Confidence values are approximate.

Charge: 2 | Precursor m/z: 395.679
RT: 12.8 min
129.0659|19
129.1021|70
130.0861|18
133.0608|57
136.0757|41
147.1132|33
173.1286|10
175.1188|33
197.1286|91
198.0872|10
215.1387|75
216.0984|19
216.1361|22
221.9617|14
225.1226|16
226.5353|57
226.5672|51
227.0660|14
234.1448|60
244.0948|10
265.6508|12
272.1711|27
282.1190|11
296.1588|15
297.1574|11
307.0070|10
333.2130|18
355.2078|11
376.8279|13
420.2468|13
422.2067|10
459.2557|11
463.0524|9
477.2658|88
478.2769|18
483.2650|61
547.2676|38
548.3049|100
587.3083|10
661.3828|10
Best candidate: DQGAM(+15.99)PR
Estimated confidence: fairly confident
PTMs: oxidation on M5
Chemical formula: C30H51N11O12S
Calculated mass: 789.3439 Da
Intensity explained: 18%
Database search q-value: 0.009
Precursor neutral mass: 789.343 Da
Marked peaks: y1 175.12 | a2 216.10 | b2-NH3 227.07 | b2 244.09 | y2 272.17 | y3-CH4SO 355.21 | y5-CH4SO 483.27 | y5 547.27

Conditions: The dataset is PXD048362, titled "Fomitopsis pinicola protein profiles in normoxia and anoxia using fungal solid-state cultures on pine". The biological material was derived from Fomitopsis pinicola. The proteins had been digested by trypsin. The spectra were recorded on Orbitrap Exploris 480.